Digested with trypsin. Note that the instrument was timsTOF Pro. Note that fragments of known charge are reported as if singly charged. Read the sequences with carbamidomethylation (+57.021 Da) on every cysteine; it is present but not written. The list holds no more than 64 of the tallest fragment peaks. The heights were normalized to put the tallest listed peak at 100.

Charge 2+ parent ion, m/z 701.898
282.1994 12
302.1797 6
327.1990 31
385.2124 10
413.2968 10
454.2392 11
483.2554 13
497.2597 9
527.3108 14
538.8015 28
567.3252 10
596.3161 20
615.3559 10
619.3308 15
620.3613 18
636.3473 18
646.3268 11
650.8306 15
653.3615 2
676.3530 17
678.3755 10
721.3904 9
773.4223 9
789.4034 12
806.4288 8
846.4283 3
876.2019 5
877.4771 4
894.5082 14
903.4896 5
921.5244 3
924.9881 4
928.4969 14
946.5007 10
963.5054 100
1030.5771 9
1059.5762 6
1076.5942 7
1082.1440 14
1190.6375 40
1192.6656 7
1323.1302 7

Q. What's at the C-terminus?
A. Arginine [R].

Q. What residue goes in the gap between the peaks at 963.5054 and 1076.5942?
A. It works out to 113.0888, which fits leucine or isoleucine (L/I) (residue mass 113.0841).

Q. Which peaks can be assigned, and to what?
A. 619.3308: y5+, 676.3530: y6+, 963.5054: y9+, 1076.5942: y10+, 538.8015: y10++, 1190.6375: y11+, 327.1990: b3+, 527.3108: b5+, 921.5244: b9+, 946.5007: y9-NH3+, 1059.5762: y10-NH3+, 636.3473: y12-H2O++, 903.4896: b9-H2O+

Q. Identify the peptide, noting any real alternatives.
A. IVNLSSLGHHLGR [firm, 99%]